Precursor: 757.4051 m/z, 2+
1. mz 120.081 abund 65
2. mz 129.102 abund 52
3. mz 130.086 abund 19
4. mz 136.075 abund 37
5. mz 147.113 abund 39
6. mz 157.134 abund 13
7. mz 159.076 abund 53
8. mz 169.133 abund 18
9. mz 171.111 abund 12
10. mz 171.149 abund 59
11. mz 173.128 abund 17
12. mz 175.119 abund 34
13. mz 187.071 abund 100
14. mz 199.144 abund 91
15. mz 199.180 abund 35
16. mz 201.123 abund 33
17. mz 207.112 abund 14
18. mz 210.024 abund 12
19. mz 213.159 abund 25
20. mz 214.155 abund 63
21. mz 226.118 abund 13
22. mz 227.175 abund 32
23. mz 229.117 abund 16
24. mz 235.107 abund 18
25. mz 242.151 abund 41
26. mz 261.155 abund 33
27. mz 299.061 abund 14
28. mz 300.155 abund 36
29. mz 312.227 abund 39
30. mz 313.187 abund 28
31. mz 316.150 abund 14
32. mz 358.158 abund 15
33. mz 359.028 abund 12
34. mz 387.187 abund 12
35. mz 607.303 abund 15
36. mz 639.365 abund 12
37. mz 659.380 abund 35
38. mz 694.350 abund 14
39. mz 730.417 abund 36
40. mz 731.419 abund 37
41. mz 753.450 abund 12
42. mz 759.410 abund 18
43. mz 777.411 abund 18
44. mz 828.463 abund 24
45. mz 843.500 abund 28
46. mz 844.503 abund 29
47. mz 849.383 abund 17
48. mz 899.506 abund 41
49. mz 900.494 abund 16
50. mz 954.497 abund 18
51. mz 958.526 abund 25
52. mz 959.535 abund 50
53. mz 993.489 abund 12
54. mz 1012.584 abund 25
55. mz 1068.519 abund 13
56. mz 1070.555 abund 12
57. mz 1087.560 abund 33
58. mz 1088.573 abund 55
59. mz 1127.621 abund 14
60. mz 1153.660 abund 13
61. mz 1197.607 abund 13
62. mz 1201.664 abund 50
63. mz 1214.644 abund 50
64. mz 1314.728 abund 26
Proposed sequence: DALSDLALH(cam)FLNK
Confidence: 70%
Fragment ions: 120.081 F immonium, 129.102 y1-H2O, 130.086 y1-NH3, 147.113 y1, 159.076 a2, 187.071 b2, 261.155 y2, 300.155 b3, 316.150 int. LSD, 387.187 b4, 828.463 y6, 899.506 y7, 993.489 b9, 1012.584 y8, 1127.621 y9, 1197.607 y10-NH3, 1214.644 y10

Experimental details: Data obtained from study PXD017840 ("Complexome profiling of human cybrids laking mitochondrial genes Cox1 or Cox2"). The sample comes from Homo sapiens. Experimental condition: run type: fraction series; strain: 143B osteosarcoma-derived cybrid; genotype: lacking mitochondrial MT-CO1 (Cox1); extract: blue-native gel slice, in-gel tryptic digest; fraction: 36. Enzymatic digestion was performed using trypsin. The fragmentation method was HCD, and the measurements were made on Q Exactive.